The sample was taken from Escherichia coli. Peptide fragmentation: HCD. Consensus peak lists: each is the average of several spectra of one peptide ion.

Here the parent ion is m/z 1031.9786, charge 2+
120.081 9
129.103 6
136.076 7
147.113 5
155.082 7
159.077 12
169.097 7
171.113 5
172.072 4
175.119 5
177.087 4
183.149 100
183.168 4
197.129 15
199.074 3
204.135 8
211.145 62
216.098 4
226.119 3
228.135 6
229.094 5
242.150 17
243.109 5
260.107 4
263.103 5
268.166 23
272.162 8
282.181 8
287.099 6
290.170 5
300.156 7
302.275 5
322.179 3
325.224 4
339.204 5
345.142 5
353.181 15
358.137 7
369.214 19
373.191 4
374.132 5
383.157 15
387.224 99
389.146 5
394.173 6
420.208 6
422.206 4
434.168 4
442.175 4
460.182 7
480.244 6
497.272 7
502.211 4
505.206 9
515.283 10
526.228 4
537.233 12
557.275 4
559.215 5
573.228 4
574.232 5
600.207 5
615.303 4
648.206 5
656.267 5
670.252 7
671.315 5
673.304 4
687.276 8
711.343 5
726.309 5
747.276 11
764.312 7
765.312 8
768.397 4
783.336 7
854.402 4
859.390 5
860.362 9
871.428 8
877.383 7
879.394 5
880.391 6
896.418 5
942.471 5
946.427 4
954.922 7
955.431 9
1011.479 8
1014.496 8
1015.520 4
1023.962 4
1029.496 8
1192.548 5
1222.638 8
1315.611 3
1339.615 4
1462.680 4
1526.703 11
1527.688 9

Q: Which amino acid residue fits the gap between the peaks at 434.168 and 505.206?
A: The gap amounts to 71.038; the matching residue is alanine (A) at residue mass 71.037.

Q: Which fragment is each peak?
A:
| m/z | ion |
|---|---|
| 177.087 | y2 |
| 290.170 | y3 |
| 387.224 | y4 |
| 515.283 | y5 |
| 263.103 | b2 |
| 434.168 | b4 |
| 505.206 | b5 |
| 764.312 | b7 |
| 877.383 | b8 |
| 159.077 | y2-H2O |
| 272.162 | y3-H2O |
| 369.214 | y4-H2O |
| 497.272 | y5-H2O |
| 648.206 | b6-NH3 |
| 747.276 | b7-NH3 |
| 859.390 | b8-H2O |
| 860.362 | b8-NH3 |
| 243.109 | internal GNA |
| 268.166 | internal PIG |
| 287.099 | internal DGN |
| 339.204 | internal QPI |
| 345.142 | internal SEQ |
| 358.137 | internal DGNA |
| 373.191 | internal C[Carbamidomethyl]VL |
| 120.081 | immonium F |

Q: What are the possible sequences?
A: FDGNAC[Carbamidomethyl]VLLNNNSEQPIGT
Confidence: very high, 99%
Close rivals: n/a

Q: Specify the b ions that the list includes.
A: b2, b4, b5, b7 and b8.

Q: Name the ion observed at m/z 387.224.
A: m/z 387.224: y4, the last 4 residues (PIGT), charge 1+.

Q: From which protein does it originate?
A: Large ribosomal subunit protein uL14 (rplN, P0ADY3), residues 79 to 97.

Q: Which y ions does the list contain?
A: y2, y3, y4 and y5.